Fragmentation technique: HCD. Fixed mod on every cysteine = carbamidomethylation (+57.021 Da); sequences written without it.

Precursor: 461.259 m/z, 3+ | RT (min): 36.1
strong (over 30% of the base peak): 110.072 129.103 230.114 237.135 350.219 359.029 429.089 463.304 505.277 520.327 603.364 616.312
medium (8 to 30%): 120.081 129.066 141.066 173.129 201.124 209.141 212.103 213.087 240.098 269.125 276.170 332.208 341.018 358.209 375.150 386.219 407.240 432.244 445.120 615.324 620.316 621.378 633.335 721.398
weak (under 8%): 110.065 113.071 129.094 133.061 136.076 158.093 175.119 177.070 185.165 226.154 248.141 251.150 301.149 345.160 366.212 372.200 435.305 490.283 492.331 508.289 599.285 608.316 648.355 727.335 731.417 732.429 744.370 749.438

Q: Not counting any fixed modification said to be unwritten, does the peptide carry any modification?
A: Modifications to report: none.

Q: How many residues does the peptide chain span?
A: Peptide length = 12 residues.

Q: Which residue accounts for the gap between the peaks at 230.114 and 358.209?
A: A gap of 128.095 fits lysine (K), residue mass 128.095.

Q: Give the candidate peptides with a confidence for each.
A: HVILGTQQFKPN
Certainty: 99%
Competing matches: n/a

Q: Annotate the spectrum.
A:
y2 230.11
imm(H) 110.07
y4 505.28
b3 350.22
b2 237.14
b5 520.33
y5-NH3 616.31
b4 463.30
b6-H2O 603.36
b3-H2O 332.21
y3 358.21
y5 633.34
imm(F) 120.08
a2 209.14
internal FK 276.17
y2-H2O 212.10
y2-NH3 213.09
b6 621.38
y6-NH3 744.37
y1 133.06
b7-H2O 731.42
internal KP 226.15
a4 435.31
a5 492.33
b7 749.44
b7-H2O++ 366.21
b2-H2O++ 110.07

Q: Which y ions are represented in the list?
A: y1, y2, y3, y4 and y5.

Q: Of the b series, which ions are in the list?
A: b2, b3, b4, b5, b6 and b7.